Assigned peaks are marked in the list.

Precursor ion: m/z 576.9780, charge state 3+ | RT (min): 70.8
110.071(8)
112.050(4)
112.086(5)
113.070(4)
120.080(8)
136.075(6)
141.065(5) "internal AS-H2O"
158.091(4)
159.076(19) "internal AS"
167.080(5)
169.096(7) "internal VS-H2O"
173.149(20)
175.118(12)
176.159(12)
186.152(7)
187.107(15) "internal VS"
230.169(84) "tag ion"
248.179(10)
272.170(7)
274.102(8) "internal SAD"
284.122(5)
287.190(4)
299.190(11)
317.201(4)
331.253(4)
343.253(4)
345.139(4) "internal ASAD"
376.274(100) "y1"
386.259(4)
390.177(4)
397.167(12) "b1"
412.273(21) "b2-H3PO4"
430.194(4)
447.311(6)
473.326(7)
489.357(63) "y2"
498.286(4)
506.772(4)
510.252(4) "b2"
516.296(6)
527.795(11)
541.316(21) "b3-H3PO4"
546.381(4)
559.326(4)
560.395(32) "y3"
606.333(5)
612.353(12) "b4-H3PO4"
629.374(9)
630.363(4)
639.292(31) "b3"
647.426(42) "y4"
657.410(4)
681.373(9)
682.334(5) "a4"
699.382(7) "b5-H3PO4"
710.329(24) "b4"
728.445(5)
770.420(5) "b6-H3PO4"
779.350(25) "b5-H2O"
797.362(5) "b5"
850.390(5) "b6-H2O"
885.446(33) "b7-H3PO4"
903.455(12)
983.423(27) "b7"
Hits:
* [+229.1629]-S[+79.9663]IEASADVSALK[+229.1629] (confidence 0.99)
Mods: a TMT 6/10/11-plex tag on the N-terminus, phosphorylation on S1 and a TMT 6/10/11-plex tag on K12
Error: +0.5 ppm
Intensity explained: 71%
Bonds covered: 10 of 11
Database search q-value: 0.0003
Observed mass: 1727.912 Da

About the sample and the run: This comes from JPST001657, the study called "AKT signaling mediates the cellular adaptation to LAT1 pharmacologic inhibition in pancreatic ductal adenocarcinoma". The sample was taken from Homo sapiens. Digestion enzyme: trypsin. The mass spectrometer used for acquisition was Q Exactive.